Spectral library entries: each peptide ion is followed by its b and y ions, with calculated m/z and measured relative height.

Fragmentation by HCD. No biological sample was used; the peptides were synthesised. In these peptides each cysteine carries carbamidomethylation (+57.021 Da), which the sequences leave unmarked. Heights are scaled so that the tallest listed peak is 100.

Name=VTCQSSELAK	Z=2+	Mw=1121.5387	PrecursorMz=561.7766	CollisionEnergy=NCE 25
m/z (Th)  Rel. Int.  annotation
147.113  6  y1
201.123  33  b2
218.150  7  y2
331.234  4  y3
361.154  4  b3
460.277  2  y4
461.719  100  y8++
489.213  4  b4
512.242  66  y9++
547.309  8  y5
576.245  2  b5
634.341  24  y6
762.399  24  y7
905.403  3  b8
922.430  49  y8
976.440  2  b9
1023.478  11  y9
//

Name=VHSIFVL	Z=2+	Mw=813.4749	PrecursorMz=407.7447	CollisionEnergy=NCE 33
m/z (Th)  Rel. Int.  annotation
132.102  100  y1
231.170  11  y2
237.135  70  b2
324.167  58  b3
437.251  40  b4
584.319  72  b5
683.388  11  b6
//

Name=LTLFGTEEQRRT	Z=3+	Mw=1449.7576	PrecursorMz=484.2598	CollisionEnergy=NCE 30
m/z (Th)  Rel. Int.  annotation
120.066  4  y1
215.139  14  b2
280.667  2  y4++
345.188  2  y5++
460.233  2  y7++
488.744  27  y8++
562.278  60  y9++
618.820  100  y10++
669.344  52  y11++
//

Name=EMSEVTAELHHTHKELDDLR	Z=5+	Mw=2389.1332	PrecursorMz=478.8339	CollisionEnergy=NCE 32
m/z (Th)  Rel. Int.  annotation
175.119  13  y1
261.090  5  b2
288.203  100  y2
348.122  4  b3
403.230  13  y3
444.743  8  y7++
467.573  10  y11+++
477.165  8  b4
505.267  10  y12+++
513.272  6  y8++
518.257  8  y4
548.281  7  y13+++
563.796  7  y9++
571.960  28  y14+++
605.643  19  y15+++
631.341  15  y5
632.326  23  y10++
638.666  5  y16+++
700.855  15  y11++
739.348  1  b19+++
757.397  9  y12++
760.384  23  y6
821.918  9  y13++
857.437  7  y14++
888.479  10  y7
907.961  3  y15++
1025.537  5  y8
1126.585  3  y9
1263.644  2  y10
//

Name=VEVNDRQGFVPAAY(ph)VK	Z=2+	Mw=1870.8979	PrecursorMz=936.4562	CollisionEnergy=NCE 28
m/z (Th)  Rel. Int.  annotation
147.113  10  y1
229.118  7  b2
246.181  12  y2
328.187  1  b3
489.211  18  y3
557.257  2  b5
560.248  17  y4
631.285  6  y5
656.836  2  b12++
658.332  13  y11++
692.354  5  b13++
713.358  4  b6
728.338  100  y6
772.867  5  y13++
813.869  8  b14++
822.401  15  y14++
827.406  9  y7
841.416  5  b7
863.403  1  b15++
886.922  2  y15++
898.438  2  b8
974.475  1  y8
1031.496  5  y9
1045.506  19  b9
1144.575  100  b10
1312.664  12  b12
1383.702  11  b13
1626.731  6  b14
1725.800  3  b15
//

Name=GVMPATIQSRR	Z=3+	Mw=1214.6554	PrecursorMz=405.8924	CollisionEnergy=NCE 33
m/z (Th)  Rel. Int.  annotation
157.097  8  b2
175.119  27  y1
330.201  2  y5++
380.725  11  y6++
416.243  26  y7++
418.252  2  y3
464.770  100  y8++
521.279  3  b10++
530.290  31  y9++
546.311  3  y4
659.395  2  y5
760.442  3  y6
831.480  3  y7
//

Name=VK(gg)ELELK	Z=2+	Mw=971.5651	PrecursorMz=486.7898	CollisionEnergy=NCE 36
m/z (Th)  Rel. Int.  annotation
147.113  90  y1
260.197  100  y2
342.214  10  b2
389.239  24  y3
437.256  8  y6++
471.256  17  b3
502.324  42  y4
584.340  11  b4
631.366  97  y5
713.383  12  b5
826.467  3  b6
873.504  58  y6
//

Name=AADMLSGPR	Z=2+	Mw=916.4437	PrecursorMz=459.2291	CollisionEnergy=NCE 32
m/z (Th)  Rel. Int.  annotation
143.081  44  b2
175.119  10  y1
258.108  71  b3
272.172  4  y2
329.193  24  y3
389.149  4  b4
416.225  100  y4
502.233  2  b5
529.309  75  y5
660.350  45  y6
775.377  96  y7
846.414  12  y8
//

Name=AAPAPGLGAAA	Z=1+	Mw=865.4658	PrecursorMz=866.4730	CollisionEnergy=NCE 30
m/z (Th)  Rel. Int.  annotation
161.092  1  y2
240.134  8  b3
311.171  5  b4
402.235  2  y5
465.246  3  b6
556.309  100  y7
578.330  10  b7
627.346  3  y8
635.351  12  b8
706.388  12  b9
724.399  25  y9
777.425  7  b10
//